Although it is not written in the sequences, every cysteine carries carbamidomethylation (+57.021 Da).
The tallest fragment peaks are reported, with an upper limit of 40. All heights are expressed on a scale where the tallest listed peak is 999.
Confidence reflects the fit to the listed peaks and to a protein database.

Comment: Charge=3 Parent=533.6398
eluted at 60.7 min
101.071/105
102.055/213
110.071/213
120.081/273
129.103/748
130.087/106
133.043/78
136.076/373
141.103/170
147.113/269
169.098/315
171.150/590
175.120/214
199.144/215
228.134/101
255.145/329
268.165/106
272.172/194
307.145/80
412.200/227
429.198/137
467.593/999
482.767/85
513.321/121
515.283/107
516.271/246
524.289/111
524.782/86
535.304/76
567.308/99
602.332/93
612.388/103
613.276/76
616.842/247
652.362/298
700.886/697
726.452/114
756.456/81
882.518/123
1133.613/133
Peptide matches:
1. VVPAVSEEVKDSLVK - 90%
Mass error: +3.0 ppm; Order taken from the database: S6-V14
Peak labels:
101.071/105 (?)
102.055/213 (imm(E))
110.071/213 (?)
120.081/273 (?)
129.103/748 (y1-H2O)
130.087/106 (y1-NH3)
133.043/78 (?)
136.076/373 (?)
141.103/170 (?)
147.113/269 (y1)
169.098/315 (?)
171.150/590 (a2)
175.120/214 (?)
199.144/215 (b2)
228.134/101 (?)
255.145/329 (?)
268.165/106 (VPA internal)
272.172/194 (?)
307.145/80 (?)
412.200/227 (?)
429.198/137 (?)
467.593/999 (y13³⁺)
482.767/85 (?)
513.321/121 (?)
515.283/107 (y9-NH3²⁺)
516.271/246 (?)
524.289/111 (?)
524.782/86 (?)
535.304/76 (?)
567.308/99 (y10²⁺)
602.332/93 (?)
612.388/103 (?)
613.276/76 (?)
616.842/247 (y11²⁺)
652.362/298 (y12²⁺)
700.886/697 (y13²⁺)
726.452/114 (?)
756.456/81 (?)
882.518/123 (?)
1133.613/133 (y10)

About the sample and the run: The proteins underwent trypsin digestion. Which instrument and fragmentation? Orbitrap Exploris 480 and HCD.